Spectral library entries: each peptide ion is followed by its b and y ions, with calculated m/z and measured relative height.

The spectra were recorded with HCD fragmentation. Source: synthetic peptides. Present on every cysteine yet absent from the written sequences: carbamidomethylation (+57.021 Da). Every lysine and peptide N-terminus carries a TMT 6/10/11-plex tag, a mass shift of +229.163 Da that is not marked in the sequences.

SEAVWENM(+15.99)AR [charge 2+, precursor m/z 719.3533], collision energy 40
175.119 70 = y1
246.156 37 = y2
317.202 31 = b1
446.245 60 = b2
507.234 3 = y4
517.282 87 = b3
616.350 100 = b4
802.430 23 = b5
931.472 21 = b6
1045.515 9 = b7

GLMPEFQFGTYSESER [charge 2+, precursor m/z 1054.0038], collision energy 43
175.119 33 = y1
287.192 87 = b1
304.162 4 = y2
391.194 26 = y3
400.276 100 = b2
520.236 4 = y4
531.316 48 = b3
607.268 6 = y5
628.369 1 = b4
757.412 21 = b5
770.332 4 = y6
871.379 1 = y7
904.480 6 = b6
928.401 6 = y8
1032.539 6 = b7
1075.469 6 = y9
1179.607 2 = b8
1203.528 2 = y10
1350.596 5 = y11
1479.639 1 = y12
1576.691 5 = y13

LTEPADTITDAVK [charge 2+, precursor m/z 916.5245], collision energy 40
343.254 96 = b1
376.276 100 = y1
444.302 70 = b2
475.344 32 = y2
546.381 85 = y3
573.345 92 = b3
661.408 17 = y4
670.397 10 = b4
741.434 10 = b5
762.456 24 = y5
856.461 50 = b6
875.540 7 = y6
957.509 16 = b7
976.588 11 = y7
1070.593 4 = b8
1091.615 4 = y8
1162.652 2 = y9
1171.641 1 = b9
1259.704 10 = y10
1286.668 13 = b10
1357.705 3 = b11
1388.747 1 = y11
1456.773 1 = b12
1489.795 2 = y12

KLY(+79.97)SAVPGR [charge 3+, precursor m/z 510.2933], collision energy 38
175.119 49 = y1
232.140 4 = y2
294.218 28 = b1++
329.193 100 = y3
350.760 14 = b2++
428.262 11 = y4
472.275 9 = b3++
499.299 9 = y5
515.791 21 = b4++
551.309 63 = b5++
586.331 15 = y6
600.843 40 = b6++
829.360 5 = y7
942.444 10 = y8

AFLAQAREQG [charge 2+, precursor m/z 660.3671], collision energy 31
204.098 15 = y2
301.207 100 = b1
333.140 6 = y3
448.276 58 = b2
489.242 9 = y4
494.301 62 = b7++
558.822 42 = b8++
560.279 15 = y5
561.360 61 = b3
622.851 52 = b9++
632.397 69 = b4
688.337 21 = y6
759.374 42 = y7
760.456 38 = b5
831.493 18 = b6
872.458 30 = y8
1019.527 49 = y9

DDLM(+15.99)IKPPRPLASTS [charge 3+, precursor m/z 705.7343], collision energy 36
207.098 18 = y2
345.197 36 = b1
460.224 100 = b2
573.308 27 = b3
575.304 9 = y6
595.846 64 = b6++
641.888 18 = y10++
698.430 9 = y11++
828.489 18 = y13++
911.537 18 = b12++
925.510 73 = y9

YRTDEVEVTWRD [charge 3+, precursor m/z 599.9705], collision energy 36
275.171 3 = b2++
290.146 2 = y2
383.208 100 = b4++
447.730 17 = b5++
476.225 3 = y3
497.264 5 = b6++
561.785 41 = b7++
577.273 18 = y4
611.319 19 = b8++
661.843 21 = b9++
676.341 22 = y5
754.883 3 = b10++
805.384 23 = y6
904.452 12 = y7
1033.495 28 = y8
1122.563 7 = b7
1148.522 3 = y9
1249.570 3 = y10